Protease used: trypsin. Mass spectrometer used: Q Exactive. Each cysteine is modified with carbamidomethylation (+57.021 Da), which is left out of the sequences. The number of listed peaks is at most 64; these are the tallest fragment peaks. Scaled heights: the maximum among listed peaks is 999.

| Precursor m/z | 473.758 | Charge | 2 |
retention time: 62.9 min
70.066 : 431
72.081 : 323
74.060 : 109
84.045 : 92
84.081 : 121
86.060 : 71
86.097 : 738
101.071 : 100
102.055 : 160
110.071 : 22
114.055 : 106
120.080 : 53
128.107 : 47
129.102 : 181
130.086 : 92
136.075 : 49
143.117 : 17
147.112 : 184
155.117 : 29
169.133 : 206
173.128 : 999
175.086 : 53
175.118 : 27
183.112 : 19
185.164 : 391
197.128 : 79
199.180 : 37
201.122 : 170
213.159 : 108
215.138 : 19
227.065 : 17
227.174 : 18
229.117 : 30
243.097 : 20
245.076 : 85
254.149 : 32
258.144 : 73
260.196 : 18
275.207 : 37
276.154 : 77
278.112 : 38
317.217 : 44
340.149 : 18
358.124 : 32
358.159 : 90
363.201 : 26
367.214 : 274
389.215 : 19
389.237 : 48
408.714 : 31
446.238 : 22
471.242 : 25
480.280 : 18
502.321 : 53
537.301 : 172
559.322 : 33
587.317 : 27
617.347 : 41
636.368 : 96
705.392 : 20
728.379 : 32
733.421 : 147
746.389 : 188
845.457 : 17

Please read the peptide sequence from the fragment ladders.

For precursor m/z 473.758 and charge 2+: neutral mass 945.501 Da.

We read the y series from the C-terminus, starting from water plus a proton (19.018):
y1 147.112: +128.094 = K
y2 276.154: +129.042 = E
y3 389.237: +113.083 = L/I
y4 502.321: +113.084 = L/I
y5 617.347: +115.026 = D
y6 746.389: +129.042 = E
y7 845.457: +99.068 = V
Step from the last y ion to MH+: 101.05 = T

The match is TVEDLLEK (calculated mass 945.502 Da). The masses do not tell L from I, so that choice is not read from the ladders.

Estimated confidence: confident, 99%
Peak annotations:
147.112  y_1
276.154  y_2
389.237  y_3
502.321  y_4
617.347  y_5
746.389  y_6
845.457  y_7
201.122  b_2
129.102  y_1-H2O
130.086  y_1-NH3
258.144  y_2-H2O
728.379  y_6-H2O
183.112  b_2-H2O
74.060  a_1
173.128  a_2
199.180  internal-LL-CO
227.065  internal-ED-H2O
227.174  internal-LL
229.117  internal-VE
245.076  internal-ED
340.149  internal-EDL-H2O
358.159  internal-EDL
471.242  internal-EDLL
72.081  imm V
84.045  imm E-H2O
84.081  imm K-NH3
86.097  imm L/I
102.055  imm E
Likely interfering peptide: LVPVGYGIK [z=2] - b_2 213.159, y_2 260.196, y_3 317.217, y_4 480.280, y_5 537.301, y_6 636.368, y_7 733.421